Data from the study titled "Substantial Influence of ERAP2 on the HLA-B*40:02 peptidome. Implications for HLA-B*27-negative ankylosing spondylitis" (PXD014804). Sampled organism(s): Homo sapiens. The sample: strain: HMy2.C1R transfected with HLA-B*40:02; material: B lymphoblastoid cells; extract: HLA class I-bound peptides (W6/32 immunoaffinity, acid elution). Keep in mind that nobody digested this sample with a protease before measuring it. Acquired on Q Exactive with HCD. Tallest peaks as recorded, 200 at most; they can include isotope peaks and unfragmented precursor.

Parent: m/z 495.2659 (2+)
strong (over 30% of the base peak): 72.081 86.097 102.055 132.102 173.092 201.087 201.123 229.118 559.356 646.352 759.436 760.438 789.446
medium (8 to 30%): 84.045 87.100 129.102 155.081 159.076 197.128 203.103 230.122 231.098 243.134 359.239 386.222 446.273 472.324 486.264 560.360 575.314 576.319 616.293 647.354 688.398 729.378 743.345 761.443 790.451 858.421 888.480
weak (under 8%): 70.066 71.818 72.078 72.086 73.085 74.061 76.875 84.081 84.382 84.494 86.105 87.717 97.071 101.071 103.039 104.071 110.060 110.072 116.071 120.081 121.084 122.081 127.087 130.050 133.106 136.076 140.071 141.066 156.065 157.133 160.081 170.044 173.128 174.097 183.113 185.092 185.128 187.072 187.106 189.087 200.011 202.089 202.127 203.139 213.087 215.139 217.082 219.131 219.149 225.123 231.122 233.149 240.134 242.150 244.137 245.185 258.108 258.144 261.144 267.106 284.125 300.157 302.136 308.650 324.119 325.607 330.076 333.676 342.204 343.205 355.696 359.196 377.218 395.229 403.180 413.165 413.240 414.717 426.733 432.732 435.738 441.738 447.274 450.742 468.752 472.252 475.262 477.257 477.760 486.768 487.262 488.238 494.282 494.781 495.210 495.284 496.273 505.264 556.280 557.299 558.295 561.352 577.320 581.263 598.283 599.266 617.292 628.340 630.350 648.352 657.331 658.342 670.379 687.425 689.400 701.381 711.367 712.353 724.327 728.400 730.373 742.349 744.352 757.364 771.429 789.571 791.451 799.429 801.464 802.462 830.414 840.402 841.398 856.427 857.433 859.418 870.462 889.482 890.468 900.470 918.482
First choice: AETESLRAL (confidence 0.99)
Elemental formula: C41H72N12O16 | Monoisotopic mass: 988.5189 Da | Precursor mass error: -1.7 ppm | Explained intensity: 48% | Bond coverage: 8 of 8 | Taxon: Homo sapiens | Residues whose order the peaks leave open: none
Ions assigned: 132.102 = y1; 203.139 = y2; 359.239 = y3; 472.324 = y4; 559.356 = y5; 688.398 = y6; 789.446 = y7; 395.229 = y7(2+); 918.482 = y8; 201.087 = b2; 302.136 = b3; 185.128 = y2-H2O; 771.429 = y7-H2O; 386.222 = y7-H2O(2+); 450.742 = y8-H2O(2+); 284.125 = b3-H2O; 413.165 = b4-H2O; 173.092 = a2; 486.264 = parent-H2O(2+); 173.128 = internal SL-CO; 183.113 = internal SL-H2O; 189.087 = internal ES-CO; 201.123 = internal SL; 203.103 = internal ET-CO; 213.087 = internal ET-H2O; 217.082 = internal ES; 231.098 = internal ET; 74.061 = imm(T); 84.045 = imm(E-H2O); 86.097 = imm(L/I); 102.055 = imm(E); 87.100 = imm(L/I) 13C; 133.106 = y1 13C; 174.097 = a2 13C; 202.089 = b2 13C; 202.127 = internal SL 13C; 486.768 = parent-H2O(2+) 13C; 560.360 = y5 13C; 689.400 = y6 13C; 790.451 = y7 13C; 791.451 = y7 13C2